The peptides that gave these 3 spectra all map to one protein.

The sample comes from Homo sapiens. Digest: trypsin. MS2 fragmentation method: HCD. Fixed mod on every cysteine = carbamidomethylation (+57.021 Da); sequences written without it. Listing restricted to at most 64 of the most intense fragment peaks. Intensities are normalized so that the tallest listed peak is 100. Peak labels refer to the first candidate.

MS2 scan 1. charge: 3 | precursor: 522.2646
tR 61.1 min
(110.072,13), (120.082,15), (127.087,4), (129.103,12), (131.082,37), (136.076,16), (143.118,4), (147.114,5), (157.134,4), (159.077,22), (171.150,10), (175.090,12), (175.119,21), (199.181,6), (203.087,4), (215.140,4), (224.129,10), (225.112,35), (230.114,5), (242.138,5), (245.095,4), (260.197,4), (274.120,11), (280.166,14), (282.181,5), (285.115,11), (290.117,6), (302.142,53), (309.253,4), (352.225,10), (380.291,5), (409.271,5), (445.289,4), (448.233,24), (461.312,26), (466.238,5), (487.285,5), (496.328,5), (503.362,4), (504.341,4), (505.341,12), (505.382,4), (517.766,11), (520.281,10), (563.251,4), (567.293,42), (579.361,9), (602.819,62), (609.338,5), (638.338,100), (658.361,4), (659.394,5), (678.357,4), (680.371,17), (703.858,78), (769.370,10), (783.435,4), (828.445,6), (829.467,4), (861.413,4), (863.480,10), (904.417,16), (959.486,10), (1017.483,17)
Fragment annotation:
131.082  a_2
159.077  b_2
175.090  internal AM-CO
175.119  y_1
203.087  internal AM
274.120  internal LC
290.117  b_3
448.233  y_3
517.766  y_8 2+
602.819  y_10 2+
638.338  y_11 2+
703.858  y_12 2+
904.417  y_7-NH3
Hits: {"SAMAAVLAMRDLCR": "near certain"}

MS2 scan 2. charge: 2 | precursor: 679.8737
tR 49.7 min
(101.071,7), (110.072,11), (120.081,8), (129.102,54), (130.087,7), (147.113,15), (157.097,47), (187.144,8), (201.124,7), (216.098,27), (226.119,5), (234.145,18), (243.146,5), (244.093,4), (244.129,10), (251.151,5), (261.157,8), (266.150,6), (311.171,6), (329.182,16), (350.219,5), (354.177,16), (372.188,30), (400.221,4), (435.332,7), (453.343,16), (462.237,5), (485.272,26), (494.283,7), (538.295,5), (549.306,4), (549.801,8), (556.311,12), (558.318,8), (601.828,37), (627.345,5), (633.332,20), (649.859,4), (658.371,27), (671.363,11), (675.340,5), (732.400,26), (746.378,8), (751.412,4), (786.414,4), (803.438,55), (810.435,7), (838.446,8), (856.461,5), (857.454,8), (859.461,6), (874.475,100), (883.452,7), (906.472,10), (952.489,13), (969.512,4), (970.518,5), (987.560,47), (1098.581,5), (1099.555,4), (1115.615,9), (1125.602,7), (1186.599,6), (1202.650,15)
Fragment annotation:
101.071  immonium Q
129.102  a_1
130.087  y_1-NH3
147.113  y_1
157.097  b_1
216.098  internal SQ
226.119  b_2-H2O
234.145  y_2
244.129  b_2
311.171  internal SQL-H2O
329.182  internal SQL
354.177  b_3-H2O
372.188  b_3
400.221  internal SQLA
485.272  b_4
494.283  y_9 2+
538.295  b_5-H2O
549.306  y_10-H2O 2+
549.801  y_10-NH3 2+
556.311  b_5
558.318  y_10 2+
601.828  y_11 2+
627.345  b_6
633.332  y_5
671.363  parent-NH3 2+
732.400  y_6
786.414  y_7-NH3
803.438  y_7
856.461  y_8-H2O
857.454  y_8-NH3
874.475  y_8
987.560  y_9
1098.581  y_10-NH3
1115.615  y_10
1125.602  b_10
1202.650  y_11
Hits: {"(carb)-ISQLAAVNRESK": "near certain"}

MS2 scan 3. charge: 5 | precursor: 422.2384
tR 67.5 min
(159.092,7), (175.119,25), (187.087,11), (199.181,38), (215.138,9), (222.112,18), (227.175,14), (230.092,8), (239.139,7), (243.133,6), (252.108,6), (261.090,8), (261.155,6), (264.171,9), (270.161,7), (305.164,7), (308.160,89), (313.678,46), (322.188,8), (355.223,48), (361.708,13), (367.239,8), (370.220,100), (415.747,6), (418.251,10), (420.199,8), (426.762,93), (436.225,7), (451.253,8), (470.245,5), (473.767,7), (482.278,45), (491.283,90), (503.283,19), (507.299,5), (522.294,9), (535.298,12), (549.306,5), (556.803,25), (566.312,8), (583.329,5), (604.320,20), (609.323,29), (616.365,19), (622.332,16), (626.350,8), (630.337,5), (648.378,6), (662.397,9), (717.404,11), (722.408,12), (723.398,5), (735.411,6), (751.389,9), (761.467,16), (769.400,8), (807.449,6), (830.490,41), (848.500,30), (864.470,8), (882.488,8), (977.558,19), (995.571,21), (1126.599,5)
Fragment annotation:
175.119  y_1
199.181  a_2
215.138  internal EL-CO
227.175  b_2
243.133  internal EL
252.108  internal HN
261.090  internal ME
270.161  y_4 2+
305.164  y_5-NH3 2+
313.678  y_5 2+
322.188  internal ALH
361.708  y_6-NH3 2+
370.220  y_6 2+
415.747  b_8-H2O 2+
418.251  y_7-NH3 2+
426.762  y_7 2+
451.253  y_3-NH3
482.278  y_8-H2O 2+
491.283  y_8 2+
522.294  y_4-NH3
556.803  y_9 2+
609.323  y_5-NH3
626.350  y_5
630.337  y_10 2+
662.397  b_6
722.408  y_6-NH3
761.467  b_7
830.490  b_8-H2O
848.500  b_8
977.558  b_9-H2O
995.571  b_9
1126.599  b_10
Hits: {"LLALHNVSFMELLSAHRR": "near certain"}

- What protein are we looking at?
  Protein PML (PML, P29590).

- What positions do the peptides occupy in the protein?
  ISQLAAVNRESK (624-635), SAMAAVLAMRDLCR (742-755), LLALHNVSFMELLSAHRR (797-814).

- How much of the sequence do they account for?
  Coverage: 44 of 882 residues, 5%.